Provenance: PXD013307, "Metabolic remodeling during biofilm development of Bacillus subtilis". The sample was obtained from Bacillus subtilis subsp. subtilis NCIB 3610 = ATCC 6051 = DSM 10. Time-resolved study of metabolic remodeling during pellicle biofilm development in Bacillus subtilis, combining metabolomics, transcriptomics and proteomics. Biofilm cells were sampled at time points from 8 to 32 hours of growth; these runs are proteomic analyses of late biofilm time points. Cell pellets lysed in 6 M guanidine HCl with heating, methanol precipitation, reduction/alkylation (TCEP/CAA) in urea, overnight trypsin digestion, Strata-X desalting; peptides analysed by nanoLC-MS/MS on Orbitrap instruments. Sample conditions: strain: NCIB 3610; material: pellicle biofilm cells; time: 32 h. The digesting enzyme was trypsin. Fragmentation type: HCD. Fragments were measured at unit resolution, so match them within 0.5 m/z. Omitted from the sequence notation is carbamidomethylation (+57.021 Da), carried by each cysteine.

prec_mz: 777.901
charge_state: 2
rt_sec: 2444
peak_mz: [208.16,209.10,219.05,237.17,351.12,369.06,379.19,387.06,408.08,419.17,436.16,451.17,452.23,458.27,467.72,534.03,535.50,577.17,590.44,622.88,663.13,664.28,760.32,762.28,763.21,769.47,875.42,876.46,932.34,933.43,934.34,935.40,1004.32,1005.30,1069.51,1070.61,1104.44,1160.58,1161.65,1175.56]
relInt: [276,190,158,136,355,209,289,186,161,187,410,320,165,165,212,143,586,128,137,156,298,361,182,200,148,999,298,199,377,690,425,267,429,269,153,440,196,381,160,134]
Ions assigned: 451.17: y3 +YLR, 762.28: y6 +VPD, 875.42: y7 +L, 932.34: y8 +G, 1069.51: y9 +H, 535.50: y9++, 387.06: b4, 1104.44: b11, 369.06: b4-H2O, 663.13: y5 or b7-NH3, 876.46: y7 isotope
Suggested sequence: EAADVHGLVPDYLR, 0.99
Mods: none
Theoretical neutral mass: 1553.7838 Da
Intensity explained: 27%
Bonds covered: 6 of 13
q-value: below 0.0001
Species: Bacillus subtilis
Neutral mass: 1553.787 Da